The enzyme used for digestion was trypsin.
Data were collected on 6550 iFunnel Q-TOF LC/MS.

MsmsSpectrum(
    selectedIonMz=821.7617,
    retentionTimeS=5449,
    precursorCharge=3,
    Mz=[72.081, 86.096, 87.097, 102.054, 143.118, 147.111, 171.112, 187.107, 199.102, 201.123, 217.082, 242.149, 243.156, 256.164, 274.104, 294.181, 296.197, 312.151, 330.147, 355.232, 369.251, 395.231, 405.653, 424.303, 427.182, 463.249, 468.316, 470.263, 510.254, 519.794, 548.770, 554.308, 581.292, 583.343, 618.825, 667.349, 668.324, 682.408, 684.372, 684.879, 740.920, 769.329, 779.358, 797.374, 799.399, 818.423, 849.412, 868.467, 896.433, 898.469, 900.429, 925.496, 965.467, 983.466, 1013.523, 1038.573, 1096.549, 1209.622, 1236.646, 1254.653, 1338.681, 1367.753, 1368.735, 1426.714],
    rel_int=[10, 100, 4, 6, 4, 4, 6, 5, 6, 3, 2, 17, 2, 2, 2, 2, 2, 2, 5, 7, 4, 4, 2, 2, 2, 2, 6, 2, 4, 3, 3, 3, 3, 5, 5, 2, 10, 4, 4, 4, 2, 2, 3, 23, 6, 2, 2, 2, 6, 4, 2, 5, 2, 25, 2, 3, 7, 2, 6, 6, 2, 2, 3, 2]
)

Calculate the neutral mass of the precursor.
A neutral mass of 2462.263 Da follows from (m/z − 1.00728) × 3.

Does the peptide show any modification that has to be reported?
No.

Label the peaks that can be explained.
147.111 y1 +K | 294.181 y2 +F | 395.231 y3 +T | 510.254 y4 +D | 581.292 y5 +A | 668.324 y6 +S | 896.433 y8 +VE | 983.466 y9 +S | 1096.549 y10 +I | 1209.622 y11 +I | 1338.681 y12 +E | 171.112 b2 +VA | 242.149 b3 +A | 355.232 b4 +L | 468.316 b5 +L | 583.343 b6 +D | 682.408 b7 +V | 925.496 b9 +DQ | 1038.573 b10 +I | 1254.653 b12 +SE | 779.358 y7-18 | 1236.646 b12-18 | 143.118 a2 | 187.107 internal SV | 201.123 internal IS | 217.082 internal SE | 256.164 internal AAL | 274.104 internal SAD | 369.251 internal AALL | 72.081 imm. V | 86.096 imm. L/I | 102.054 imm. E

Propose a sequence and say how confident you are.
VAALLDVDQISEIISVESADTFK (firm)

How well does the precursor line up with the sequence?
-6.5 ppm, based on a calculated m/z of 821.7670.